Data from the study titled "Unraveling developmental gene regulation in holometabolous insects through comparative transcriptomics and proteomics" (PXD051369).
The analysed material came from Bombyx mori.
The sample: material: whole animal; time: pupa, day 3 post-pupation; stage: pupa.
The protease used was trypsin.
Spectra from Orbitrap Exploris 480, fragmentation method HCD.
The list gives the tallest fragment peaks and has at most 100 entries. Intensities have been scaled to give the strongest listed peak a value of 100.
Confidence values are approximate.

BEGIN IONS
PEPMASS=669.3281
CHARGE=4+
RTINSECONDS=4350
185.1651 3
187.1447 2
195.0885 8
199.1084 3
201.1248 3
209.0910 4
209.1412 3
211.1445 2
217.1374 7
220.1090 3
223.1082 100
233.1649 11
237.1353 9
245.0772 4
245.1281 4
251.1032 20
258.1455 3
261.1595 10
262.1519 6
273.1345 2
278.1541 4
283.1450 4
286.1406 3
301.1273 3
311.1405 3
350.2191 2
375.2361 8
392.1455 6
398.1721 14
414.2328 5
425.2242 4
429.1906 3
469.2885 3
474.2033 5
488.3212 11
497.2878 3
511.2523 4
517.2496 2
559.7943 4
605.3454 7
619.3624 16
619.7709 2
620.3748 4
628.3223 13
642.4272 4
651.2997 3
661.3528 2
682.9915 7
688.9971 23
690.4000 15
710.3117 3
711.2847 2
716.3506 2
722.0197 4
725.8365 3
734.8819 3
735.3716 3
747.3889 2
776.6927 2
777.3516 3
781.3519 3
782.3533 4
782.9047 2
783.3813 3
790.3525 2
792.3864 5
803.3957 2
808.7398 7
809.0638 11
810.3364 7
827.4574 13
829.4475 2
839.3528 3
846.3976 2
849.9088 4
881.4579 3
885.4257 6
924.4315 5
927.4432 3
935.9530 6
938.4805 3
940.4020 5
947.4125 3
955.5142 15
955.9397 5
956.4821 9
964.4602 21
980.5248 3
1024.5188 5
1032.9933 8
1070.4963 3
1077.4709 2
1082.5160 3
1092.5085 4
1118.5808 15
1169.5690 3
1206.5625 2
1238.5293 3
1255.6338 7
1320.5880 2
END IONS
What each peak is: 262.1519 [y2] | 375.2361 [y3] | 488.3212 [y4] | 619.3624 [y5] | 690.4000 [y6] | 827.4574 [y7] | 414.2328 [y7²⁺] | 955.5142 [y8] | 1118.5808 [y9] | 559.7943 [y9²⁺] | 1255.6338 [y10] | 628.3223 [y10²⁺] | 734.8819 [y12²⁺] | 792.3864 [y13²⁺] | 849.9088 [y14²⁺] | 885.4257 [y15²⁺] | 935.9530 [y16²⁺] | 964.4602 [y17²⁺] | 1032.9933 [y18²⁺] | 688.9971 [y18³⁺] | 1082.5160 [y19²⁺] | 722.0197 [y19³⁺] | 808.7398 [y21³⁺] | 251.1032 [b2] | 398.1721 [b3] | 511.2523 [b4] | 747.3889 [b6] | 1320.5880 [b12] | 924.4315 [b16²⁺] | 245.1281 [y2-NH3] | 938.4805 [y8-NH3] | 783.3813 [y13-H2O²⁺] | 927.4432 [y16-NH3²⁺] | 955.9397 [y17-NH3²⁺] | 223.1082 [a2] | 195.0885 [int. HG] | 201.1248 [int. IS] | 209.1412 [int. VH-CO] | 233.1649 [int. FL-CO] | 237.1353 [int. VH] | 261.1595 [int. FL] | 283.1450 [int. YF-CO] | 311.1405 [int. YF] | 350.2191 [int. LVH] | 429.1906 [int. HYQ] | 497.2878 [int. FLVH]
Possible identities: {"SYFLVHGTADDNVHYQHAMLISR": "99%"}
Modifications: none; Formula: C119H176N34O35S; Theoretical neutral mass: 2673.2758 Da; Intensity explained: 70%; Cleavages seen: 20 of 22; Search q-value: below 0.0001; Neutral mass: 2673.283 Da